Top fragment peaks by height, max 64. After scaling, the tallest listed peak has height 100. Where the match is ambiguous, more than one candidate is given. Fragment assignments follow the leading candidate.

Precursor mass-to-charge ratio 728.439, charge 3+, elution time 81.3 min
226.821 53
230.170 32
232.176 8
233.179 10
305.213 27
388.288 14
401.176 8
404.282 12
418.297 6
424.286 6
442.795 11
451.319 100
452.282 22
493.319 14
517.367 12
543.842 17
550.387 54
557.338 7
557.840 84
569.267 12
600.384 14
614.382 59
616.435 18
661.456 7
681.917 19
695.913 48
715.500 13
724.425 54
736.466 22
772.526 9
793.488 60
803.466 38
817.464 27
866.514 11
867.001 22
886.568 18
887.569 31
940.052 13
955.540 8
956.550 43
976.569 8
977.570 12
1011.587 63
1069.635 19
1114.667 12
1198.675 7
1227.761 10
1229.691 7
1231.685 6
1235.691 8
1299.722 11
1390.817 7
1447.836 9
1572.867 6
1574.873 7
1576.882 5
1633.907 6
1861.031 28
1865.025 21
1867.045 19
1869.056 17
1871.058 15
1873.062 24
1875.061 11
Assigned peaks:
- 451.32: y1
- 550.39: y2
- 736.47: y3
- 793.49: y4
- 956.55: y5
- 1069.64: y6
- 1198.68: y7
- 1299.72: y8
- 866.51: y9^2
- 452.28: b1
- 442.80: b2^2
- 493.32: b3^2
- 1114.67: b4
- 557.84: b4^2
- 1227.76: b5
- 614.38: b5^2
- 1390.82: b6
- 695.91: b6^2
- 1447.84: b7
- 724.43: b7^2
- 1633.91: b8
- 817.46: b8^2
- 867.00: b9^2
- 424.29: a1
- 305.21: intact tag
Top hit: (tmtpro)-FK(tmtpro)TELYGWVK(tmtpro) (99%)
Elemental formula: C87[13C]21H166N16[15N]6O24
Cleavages seen: 9 of 9
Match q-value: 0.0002
Protein match: Adventurous gliding motility protein U (B9G79_14345, A0A1Z3NB59)
Location: 414-423
Order not shown by the fragments: none

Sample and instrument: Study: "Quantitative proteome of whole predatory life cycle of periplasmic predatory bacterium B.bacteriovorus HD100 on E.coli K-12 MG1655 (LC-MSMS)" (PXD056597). Source species: Bdellovibrio bacteriovorus HD100. Sample conditions: strain: HD100 and K-12 MG1655; material: cell pellet; genotype: wild type; medium: Ca/HEPES buffer. Proteolytic enzyme: trypsin. Acquisition instrument: Orbitrap Fusion Lumos.